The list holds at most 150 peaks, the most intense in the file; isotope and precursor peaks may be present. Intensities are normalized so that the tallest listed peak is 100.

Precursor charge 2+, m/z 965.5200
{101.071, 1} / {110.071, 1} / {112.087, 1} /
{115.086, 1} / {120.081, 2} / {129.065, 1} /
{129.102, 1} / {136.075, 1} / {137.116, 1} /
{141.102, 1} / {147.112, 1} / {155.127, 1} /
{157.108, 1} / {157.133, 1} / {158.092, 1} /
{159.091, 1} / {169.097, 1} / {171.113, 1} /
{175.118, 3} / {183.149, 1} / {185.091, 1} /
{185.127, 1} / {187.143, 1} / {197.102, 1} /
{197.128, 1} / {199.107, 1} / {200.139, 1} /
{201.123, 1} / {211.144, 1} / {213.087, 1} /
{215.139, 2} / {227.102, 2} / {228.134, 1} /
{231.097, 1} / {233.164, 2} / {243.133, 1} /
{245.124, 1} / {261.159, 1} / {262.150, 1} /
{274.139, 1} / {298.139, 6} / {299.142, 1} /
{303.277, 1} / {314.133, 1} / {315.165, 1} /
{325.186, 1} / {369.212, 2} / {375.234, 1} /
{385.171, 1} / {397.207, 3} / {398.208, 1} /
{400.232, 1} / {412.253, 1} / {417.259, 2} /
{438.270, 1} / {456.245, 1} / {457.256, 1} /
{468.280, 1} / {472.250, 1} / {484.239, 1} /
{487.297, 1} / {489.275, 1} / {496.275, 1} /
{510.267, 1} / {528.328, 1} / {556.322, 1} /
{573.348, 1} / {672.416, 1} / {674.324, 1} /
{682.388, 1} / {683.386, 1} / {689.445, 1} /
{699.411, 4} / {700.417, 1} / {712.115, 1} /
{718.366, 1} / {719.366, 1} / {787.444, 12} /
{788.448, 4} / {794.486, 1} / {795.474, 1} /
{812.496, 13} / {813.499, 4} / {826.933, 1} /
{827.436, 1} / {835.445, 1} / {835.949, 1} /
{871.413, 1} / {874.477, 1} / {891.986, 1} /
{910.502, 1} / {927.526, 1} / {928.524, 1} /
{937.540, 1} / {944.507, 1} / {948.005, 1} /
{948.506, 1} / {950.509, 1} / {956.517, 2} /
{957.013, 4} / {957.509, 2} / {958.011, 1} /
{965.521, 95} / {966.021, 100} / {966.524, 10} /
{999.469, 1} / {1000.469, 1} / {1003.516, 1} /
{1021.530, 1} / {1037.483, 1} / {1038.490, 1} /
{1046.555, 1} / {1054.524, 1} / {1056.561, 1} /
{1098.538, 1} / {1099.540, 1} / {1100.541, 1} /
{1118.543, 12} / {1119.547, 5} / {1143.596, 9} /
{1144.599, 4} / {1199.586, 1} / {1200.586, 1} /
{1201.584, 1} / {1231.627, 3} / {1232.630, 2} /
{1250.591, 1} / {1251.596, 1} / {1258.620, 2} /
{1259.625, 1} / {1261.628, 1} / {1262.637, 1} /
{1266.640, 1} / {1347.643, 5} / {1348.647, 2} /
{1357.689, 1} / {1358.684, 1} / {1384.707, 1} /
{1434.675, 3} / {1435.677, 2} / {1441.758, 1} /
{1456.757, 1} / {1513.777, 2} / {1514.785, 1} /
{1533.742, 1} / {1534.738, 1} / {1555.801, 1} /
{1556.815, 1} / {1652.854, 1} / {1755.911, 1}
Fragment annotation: 966.021 -> p++ isotope, 965.521 -> p++, 812.496 -> y(7), 1118.543 -> b(10), 787.444 -> b(7), 966.524 -> p++ 2nd isotope, 1143.596 -> y(10), 1119.547 -> b(10) isotope, 957.013 -> p-NH3++, 699.411 -> y(6), 813.499 -> y(7) isotope, 1144.599 -> y(10) isotope, 788.448 -> b(7) isotope, 1231.627 -> b(11), 175.118 -> y(1), 956.517 -> p-H2O++, 417.259 -> b(3), 1513.777 -> y(14), 233.164 -> a(2), 957.509 -> p-NH3++ isotope, 1258.620 -> y(11), 1232.630 -> b(11) isotope, 120.081 -> immonium F, 1514.785 -> y(14) isotope, 325.186 -> int(PLN), 1357.689 -> y(12), 682.388 -> y(6)-NH3, 927.526 -> y(8), 556.322 -> b(5)-NH3, 1003.516 -> b(9), 826.933 -> y(15)-NH3++, 457.256 -> b(4)-NH3, 672.416 -> b(6), 700.417 -> y(6) isotope, 835.445 -> y(15)++, 228.134 -> int(LN), 261.159 -> b(2), 1259.625 -> y(11) isotope, 112.087 -> immonium R-NH3, 827.436 -> y(15)-NH3++ isotope, 958.011 -> p-NH3++ 2nd isotope, 489.275 -> y(4), 472.250 -> y(4)-NH3, 795.474 -> y(7)-NH3, 375.234 -> y(3), 1056.561 -> y(9), 1358.684 -> y(12) isotope, 438.270 -> int(IPLN), 1100.541 -> b(10)-H2O, 683.386 -> y(6)-NH3 isotope, 262.150 -> y(2), 835.949 -> y(15)++ isotope, 245.124 -> y(2)-NH3, 211.144 -> int(IP), 1755.911 -> b(16), 158.092 -> y(1)-NH3, 928.524 -> y(8) isotope, 400.232 -> b(3)-NH3, 1555.801 -> b(14), 200.139 -> int(LN-CO), 1556.815 -> b(14) isotope, 1456.757 -> y(13), 183.149 -> int(IP-CO), 1441.758 -> b(13), 201.123 -> int(LS), 874.477 -> b(8), 794.486 -> y(7)-H2O, 573.348 -> b(5), 1652.854 -> y(15)-NH3, 891.986 -> y(16)++, 315.165 -> int(NLS), 910.502 -> y(8)-NH3, 157.108 -> y(1)-H2O
Candidates, best first:
1) FIRGVVDSEDIPLNLSR (prob. 50%)
2) FIRGVVDSEDLPLNISR (prob. 50%)
Observed mass: 1929.025 Da

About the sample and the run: Species sampled: Homo sapiens. The sample: strain: HEK293; material: cells; extract: total proteome; method: SILAC labelling; fraction: 07. enzyme=trypsin. The method of fragmentation was HCD.